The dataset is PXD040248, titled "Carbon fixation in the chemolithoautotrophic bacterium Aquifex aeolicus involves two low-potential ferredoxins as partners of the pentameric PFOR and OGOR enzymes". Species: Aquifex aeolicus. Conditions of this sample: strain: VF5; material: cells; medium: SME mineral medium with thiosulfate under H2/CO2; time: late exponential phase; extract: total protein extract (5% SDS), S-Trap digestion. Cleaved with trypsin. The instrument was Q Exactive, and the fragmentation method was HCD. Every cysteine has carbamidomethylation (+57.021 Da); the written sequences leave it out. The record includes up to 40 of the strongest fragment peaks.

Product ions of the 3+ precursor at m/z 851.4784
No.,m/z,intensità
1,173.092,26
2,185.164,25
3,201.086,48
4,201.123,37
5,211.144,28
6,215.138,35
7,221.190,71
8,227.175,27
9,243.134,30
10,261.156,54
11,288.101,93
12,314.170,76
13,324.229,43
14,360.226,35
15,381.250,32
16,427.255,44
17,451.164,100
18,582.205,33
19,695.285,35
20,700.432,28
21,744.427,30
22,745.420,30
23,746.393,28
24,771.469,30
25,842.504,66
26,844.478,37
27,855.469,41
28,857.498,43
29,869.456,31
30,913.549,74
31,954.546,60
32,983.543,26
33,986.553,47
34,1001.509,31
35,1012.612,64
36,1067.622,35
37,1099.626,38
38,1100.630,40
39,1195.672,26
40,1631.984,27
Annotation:
ion	m/z
y2	261.16
y3	360.23
y6	700.43
y7	771.47
y8	842.50
y9	913.55
y10	1012.61
b2	201.09
b3	314.17
b4	427.26
b8	869.46
a2	173.09
Likeliest peptide: EAIIVDDIIDTAGTLVAAANLLVNK
Conf.: 90%
Mods: none
Formula: C113H194N28O38
Theoretical neutral mass: 2551.4109 Da
Error: +1.0 ppm
Explained intensity: 34%
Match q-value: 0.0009
Source protein: Ribose-phosphate pyrophosphokinase (prs, O67556)
Location: 214-238